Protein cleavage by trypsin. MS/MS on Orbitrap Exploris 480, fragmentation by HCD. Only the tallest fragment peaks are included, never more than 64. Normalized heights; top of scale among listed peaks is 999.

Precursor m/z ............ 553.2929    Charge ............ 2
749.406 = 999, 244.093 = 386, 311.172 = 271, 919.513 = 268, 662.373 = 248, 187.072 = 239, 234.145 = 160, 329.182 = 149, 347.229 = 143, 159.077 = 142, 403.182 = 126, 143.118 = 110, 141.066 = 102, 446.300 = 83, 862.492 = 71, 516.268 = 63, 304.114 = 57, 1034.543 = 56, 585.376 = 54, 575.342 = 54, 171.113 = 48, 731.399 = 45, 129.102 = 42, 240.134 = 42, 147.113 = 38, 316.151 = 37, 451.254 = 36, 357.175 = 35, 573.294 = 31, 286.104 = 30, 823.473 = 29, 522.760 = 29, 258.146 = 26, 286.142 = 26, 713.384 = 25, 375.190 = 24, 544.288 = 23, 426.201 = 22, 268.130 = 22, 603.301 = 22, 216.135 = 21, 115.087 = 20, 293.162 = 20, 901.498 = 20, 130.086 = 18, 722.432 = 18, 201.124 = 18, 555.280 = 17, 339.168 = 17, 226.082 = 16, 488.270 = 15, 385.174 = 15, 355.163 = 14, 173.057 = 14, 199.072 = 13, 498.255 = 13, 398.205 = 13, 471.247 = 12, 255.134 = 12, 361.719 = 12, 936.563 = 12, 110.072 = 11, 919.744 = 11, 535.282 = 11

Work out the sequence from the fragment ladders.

The neutral mass calculated from the precursor m/z 553.2929 and charge 2+ is 1104.571 Da.

y series from the C-terminal end, starting value H2O + H+ (19.018):
y1 147.113: +128.095 = K
y2 234.145: +87.032 = S
y3 347.229: +113.084 = L/I
y4 446.300: +99.071 = V
y5 575.342: +129.042 = E
y6 662.373: +87.031 = S
y7 749.406: +87.033 = S
y8 862.492: +113.086 = L/I
y9 919.513: +57.021 = G
y10 1034.543: +115.030 = D
What remains between the final y ion and the whole peptide (MH+)? 71.04 = A

We read the b series from the N-terminus, starting from a proton (1.007):
b? 187.072: +186.065 = a gap that could be W, or A + D, or E + G
b? 244.093: +57.021 = G
b? 357.175: +113.082 = L/I

This spectrum was matched to ADGLSSEVISK, which has a computed mass of 1104.566 Da. The mass differences alone cannot distinguish L from I.

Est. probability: 99%
What each peak is: y(1) +K = 147.113; y(2) +S = 234.145; y(3) +I = 347.229; y(4) +V = 446.300; y(5) +E = 575.342; y(6) +S = 662.373; y(7) +S = 749.406; y(8) +L = 862.492; y(9) +G = 919.513; y(10) +D = 1034.543; b(2) +AD = 187.072; b(3) +G = 244.093; b(4) +L = 357.175; y(1)-H2O = 129.102; y(1)-NH3 = 130.086; y(2)-H2O = 216.135; y(7)-H2O = 731.399; y(9)-H2O = 901.498; y(9)-H2O(2+) = 451.254; b(3)-H2O = 226.082; b(4)-H2O = 339.168; b(5)-H2O = 426.201; a(2) = 159.077; a(4) = 329.182; precursor-H2O(2+) = 544.288; internal GL-CO = 143.118; internal GL = 171.113; internal DG = 173.057; internal LS = 201.124; internal GLS-H2O = 240.134; internal GLS = 258.146; internal SSE-H2O = 286.104; internal DGL = 286.142; internal SSE = 304.114; internal SEV = 316.151; internal SSEV = 403.182